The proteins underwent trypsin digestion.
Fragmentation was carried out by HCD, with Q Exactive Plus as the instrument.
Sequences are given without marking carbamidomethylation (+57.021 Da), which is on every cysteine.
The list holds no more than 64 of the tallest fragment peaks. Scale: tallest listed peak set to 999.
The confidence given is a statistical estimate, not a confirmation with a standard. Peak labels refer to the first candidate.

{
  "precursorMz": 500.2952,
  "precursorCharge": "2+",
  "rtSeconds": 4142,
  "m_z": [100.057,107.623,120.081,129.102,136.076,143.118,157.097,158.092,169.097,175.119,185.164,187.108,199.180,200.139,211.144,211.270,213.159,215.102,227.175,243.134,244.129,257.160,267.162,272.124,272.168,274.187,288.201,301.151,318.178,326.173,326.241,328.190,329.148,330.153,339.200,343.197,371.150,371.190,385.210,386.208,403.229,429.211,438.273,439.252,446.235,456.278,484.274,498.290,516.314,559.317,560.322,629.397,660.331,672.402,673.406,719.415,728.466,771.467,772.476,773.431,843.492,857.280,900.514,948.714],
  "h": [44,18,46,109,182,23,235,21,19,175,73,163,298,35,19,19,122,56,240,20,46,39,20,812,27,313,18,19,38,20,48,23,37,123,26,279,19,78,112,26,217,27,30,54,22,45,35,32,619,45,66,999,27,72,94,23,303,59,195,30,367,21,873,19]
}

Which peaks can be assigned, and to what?
a2 at 129.102, b2 at 157.097, y1-NH3 at 158.092, y1 at 175.119, internal VL-CO at 185.164, internal DV-CO at 187.108, internal LL-CO at 199.180, internal VL at 213.159, internal DV at 215.102, internal LL at 227.175, internal LE at 243.134, a3 at 244.129, y2-NH3 at 257.160, b3 at 272.124, y2 at 274.187, internal VLL at 326.241, a4 at 343.197, b4 at 371.190, internal GDVL at 385.210, y3 at 403.229, a5 at 456.278, b5 at 484.274, y4 at 516.314, y5 at 629.397, y6 at 728.466, y7 at 843.492, y8 at 900.514

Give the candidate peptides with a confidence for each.
VGDVLLEVR
How sure: 0.99
Alternative assignments: none close

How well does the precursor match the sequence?
m/z (calc) = 500.2953; error = -0.2 ppm.